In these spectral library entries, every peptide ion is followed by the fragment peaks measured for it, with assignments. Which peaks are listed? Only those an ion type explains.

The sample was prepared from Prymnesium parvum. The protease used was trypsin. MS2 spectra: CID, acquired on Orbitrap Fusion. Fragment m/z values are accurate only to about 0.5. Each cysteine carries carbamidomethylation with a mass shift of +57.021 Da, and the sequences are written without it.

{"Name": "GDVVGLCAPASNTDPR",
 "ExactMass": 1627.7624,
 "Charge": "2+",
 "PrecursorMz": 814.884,
 "x": [272.20, 371.26, 428.15, 523.28, 541.30, 584.24, 673.45, 679.30, 683.42, 689.21, 701.18, 744.41, 754.30, 760.45, 772.35, 805.90, 857.49, 928.44, 940.43, 1088.46, 1124.60, 1201.70, 1258.59, 1357.57],
 "int": [56, 8, 7, 5, 20, 8, 5, 27, 5, 7, 24, 6, 10, 7, 84, 14, 100, 81, 8, 89, 6, 7, 42, 48],
 "assignment": ["y2+", "b4+", "b5+", "b6-H2O+", "b6+", "y5-H2O+", "a7+", "y13++", "b7-H2O+", "y6+", "b7+", "a8+", "b8-H2O+", "y7+", "b8+", "prec-H2O++", "y8+", "y9+", "b10+", "y10+", "b12-NH3+", "y11+", "y12+", "y13+ or b14+"]}
Confidence in the match: near certain

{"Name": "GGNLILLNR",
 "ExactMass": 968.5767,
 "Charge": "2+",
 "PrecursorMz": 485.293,
 "x": [175.19, 229.11, 289.21, 314.23, 342.18, 402.28, 427.31, 455.24, 476.26, 515.39, 551.30, 568.34, 628.43, 629.33, 664.42, 681.44, 741.59, 778.52, 795.48],
 "int": [4, 11, 36, 19, 38, 47, 6, 51, 19, 100, 10, 31, 71, 1, 10, 17, 4, 2, 3],
 "assignment": ["y1+", "b3+", "y2+", "a4+", "b4+", "y3+", "a5+", "b5+", "prec-H2O++", "y4+", "b6-NH3+", "b6+", "y5+", "y5+ 13C", "b7-NH3+", "b7+", "y6+", "b8-NH3+", "b8+"]}
Confidence in the match: near certain

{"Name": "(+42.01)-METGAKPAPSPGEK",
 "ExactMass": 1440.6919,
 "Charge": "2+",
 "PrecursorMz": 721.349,
 "x": [430.14, 443.15, 461.19, 519.90, 614.42, 668.33, 685.26, 712.29, 782.43, 910.32, 981.57, 1038.76],
 "int": [14, 70, 24, 17, 15, 11, 28, 65, 100, 21, 25, 27],
 "assignment": ["y4+", "b4-H2O+", "b4+", "y11++", "y6+", "y7-NH3+", "y7+", "prec-H2O++", "y8+", "y9+", "y10+", "y11+"]}
Confidence in the match: near certain

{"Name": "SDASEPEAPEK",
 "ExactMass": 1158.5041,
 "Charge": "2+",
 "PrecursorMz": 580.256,
 "x": [175.13, 203.12, 274.04, 343.23, 361.21, 373.24, 444.24, 490.12, 491.21, 571.24, 670.39, 671.26, 716.28, 769.38, 787.25, 788.24, 799.45, 800.44, 886.52, 887.42, 1013.53],
 "int": [5, 8, 13, 7, 11, 36, 10, 44, 7, 63, 100, 31, 4, 4, 10, 5, 16, 5, 13, 7, 4],
 "assignment": ["a2+", "b2+", "b3+", "b4-H2O+", "b4+", "y3+", "y4+", "b5+", "b5+ 13C", "prec-H2O++", "y6+", "y6+ 13C", "b7+", "b8-H2O+", "b8+", "b8+ 13C", "y7+", "y7+ 13C", "y8+", "y8+ 13C", "b10+"]}
Confidence in the match: near certain